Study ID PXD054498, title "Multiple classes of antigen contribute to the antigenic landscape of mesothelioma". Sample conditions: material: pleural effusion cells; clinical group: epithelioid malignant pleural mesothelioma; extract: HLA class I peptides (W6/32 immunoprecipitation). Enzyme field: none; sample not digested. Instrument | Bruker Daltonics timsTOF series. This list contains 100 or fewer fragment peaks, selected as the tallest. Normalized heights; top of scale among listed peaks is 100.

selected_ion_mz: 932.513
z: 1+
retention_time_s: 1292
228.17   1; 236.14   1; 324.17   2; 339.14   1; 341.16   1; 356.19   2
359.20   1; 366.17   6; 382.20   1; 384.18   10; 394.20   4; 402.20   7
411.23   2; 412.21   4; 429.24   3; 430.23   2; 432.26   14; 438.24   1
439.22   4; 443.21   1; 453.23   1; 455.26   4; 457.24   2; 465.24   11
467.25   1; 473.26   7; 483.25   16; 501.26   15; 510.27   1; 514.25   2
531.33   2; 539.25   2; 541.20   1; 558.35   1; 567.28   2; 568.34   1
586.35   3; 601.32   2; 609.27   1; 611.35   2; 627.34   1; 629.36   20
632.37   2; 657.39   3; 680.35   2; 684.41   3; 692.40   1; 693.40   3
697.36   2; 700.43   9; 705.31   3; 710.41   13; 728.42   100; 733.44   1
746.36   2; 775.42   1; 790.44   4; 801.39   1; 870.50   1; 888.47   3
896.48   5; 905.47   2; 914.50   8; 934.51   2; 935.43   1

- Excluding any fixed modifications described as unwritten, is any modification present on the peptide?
  No modification to report.

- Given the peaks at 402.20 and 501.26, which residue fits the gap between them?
  Gap of 99.06 observed, consistent with residue mass 99.07 for valine (V).

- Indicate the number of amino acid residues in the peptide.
  9 residues long.

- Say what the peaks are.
  y3 +KVW (432.26); y4 +V (531.33); y5 +T (632.37); y6 +T (733.44); y7 +G (790.44); b5 (402.20); b6 +V (501.26); b7 +K (629.36); b8 +V (728.42); b5-H2O (384.18); b6-H2O (483.25); b7-H2O (611.35); b8-H2O (710.41); a6 (473.26); a8 (700.43); parent-H2O (914.50); int VK (228.17)

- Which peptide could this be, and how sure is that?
  AAGTTVKVW (very strong)